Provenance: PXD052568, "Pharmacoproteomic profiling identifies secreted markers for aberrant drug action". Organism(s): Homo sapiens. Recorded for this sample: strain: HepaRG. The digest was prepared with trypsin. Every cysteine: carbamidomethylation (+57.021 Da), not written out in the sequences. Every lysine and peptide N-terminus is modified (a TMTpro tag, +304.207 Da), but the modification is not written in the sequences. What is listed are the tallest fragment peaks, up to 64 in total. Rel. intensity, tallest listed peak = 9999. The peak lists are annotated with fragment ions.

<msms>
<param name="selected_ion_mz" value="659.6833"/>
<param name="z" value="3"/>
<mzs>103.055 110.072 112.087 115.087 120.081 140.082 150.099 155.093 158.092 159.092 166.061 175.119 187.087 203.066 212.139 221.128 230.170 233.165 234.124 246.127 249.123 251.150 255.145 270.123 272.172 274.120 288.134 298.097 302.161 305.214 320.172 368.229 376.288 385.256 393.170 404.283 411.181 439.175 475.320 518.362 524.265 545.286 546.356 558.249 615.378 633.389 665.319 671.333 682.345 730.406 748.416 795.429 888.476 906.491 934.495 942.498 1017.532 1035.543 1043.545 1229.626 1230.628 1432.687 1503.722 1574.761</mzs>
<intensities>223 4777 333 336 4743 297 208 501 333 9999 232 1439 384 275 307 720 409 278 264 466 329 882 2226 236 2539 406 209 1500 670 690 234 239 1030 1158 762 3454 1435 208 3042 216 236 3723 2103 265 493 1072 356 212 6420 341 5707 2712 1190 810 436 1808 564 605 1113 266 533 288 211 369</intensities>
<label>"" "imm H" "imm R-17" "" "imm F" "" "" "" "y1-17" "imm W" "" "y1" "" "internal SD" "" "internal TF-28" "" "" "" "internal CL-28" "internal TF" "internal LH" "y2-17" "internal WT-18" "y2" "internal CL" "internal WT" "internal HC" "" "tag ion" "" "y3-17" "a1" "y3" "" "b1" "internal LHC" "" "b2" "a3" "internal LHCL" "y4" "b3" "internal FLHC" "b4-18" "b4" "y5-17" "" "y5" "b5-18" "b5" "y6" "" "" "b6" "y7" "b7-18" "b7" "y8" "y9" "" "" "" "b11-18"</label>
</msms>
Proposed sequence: VAASDWTFLHCLPR
Match confidence: near certain
Formula: C84[13C]7H138N22[15N]2O23S
Error: +0.9 ppm
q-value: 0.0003
Protein: Ornithine transcarbamylase, mitochondrial (OTC, P00480)
Species: Homo sapiens
Neutral mass: 1976.028 Da
Order not shown by the fragments: none